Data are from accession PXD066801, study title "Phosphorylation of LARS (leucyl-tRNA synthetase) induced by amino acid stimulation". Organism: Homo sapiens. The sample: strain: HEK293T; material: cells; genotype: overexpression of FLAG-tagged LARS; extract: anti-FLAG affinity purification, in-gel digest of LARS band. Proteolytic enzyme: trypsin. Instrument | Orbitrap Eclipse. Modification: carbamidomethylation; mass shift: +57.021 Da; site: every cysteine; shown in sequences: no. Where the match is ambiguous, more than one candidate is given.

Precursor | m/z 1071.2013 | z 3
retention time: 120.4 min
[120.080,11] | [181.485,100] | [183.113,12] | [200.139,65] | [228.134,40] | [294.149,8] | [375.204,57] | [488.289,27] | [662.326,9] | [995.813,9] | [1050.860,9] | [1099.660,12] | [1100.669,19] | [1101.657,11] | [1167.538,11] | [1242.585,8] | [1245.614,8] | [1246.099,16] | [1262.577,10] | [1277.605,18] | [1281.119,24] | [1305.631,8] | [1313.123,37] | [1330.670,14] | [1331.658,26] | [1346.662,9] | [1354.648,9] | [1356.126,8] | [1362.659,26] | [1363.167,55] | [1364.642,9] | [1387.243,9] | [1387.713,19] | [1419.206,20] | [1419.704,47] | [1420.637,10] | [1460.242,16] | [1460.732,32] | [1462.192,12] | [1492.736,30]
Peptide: NIFLVAATLRPETMFGQTNCWVRPDM(+15.99)K
How sure: 0.90
Modified residues: oxidation on M26
Formula: C142H223N39O40S3
Cleavages seen: 8 of 26
Protein match: Leucine--tRNA ligase, cytoplasmic (LARS1, Q9P2J5)
Location: 286-312
Neutral mass: 3210.582 Da
Order taken from the database: N1-I2, A7-R10, P11-V22, R23-D25, M26-K27
Peaks accounted for: F immonium 120.08 | a2 200.14 | b2 228.13 | y2 294.15 | b3 375.20 | b4 488.29 | y5 662.33 | b10 1099.66 | y21-CH4SO++ 1245.61 | y21++ 1277.61 | y22-CH4SO++ 1281.12 | y22++ 1313.12 | y23++ 1362.66 | y23++ iso1 1363.17 | y24++ 1419.21 | y24++ iso1 1419.70 | y25-CH4SO++ 1460.73 | y25++ 1492.74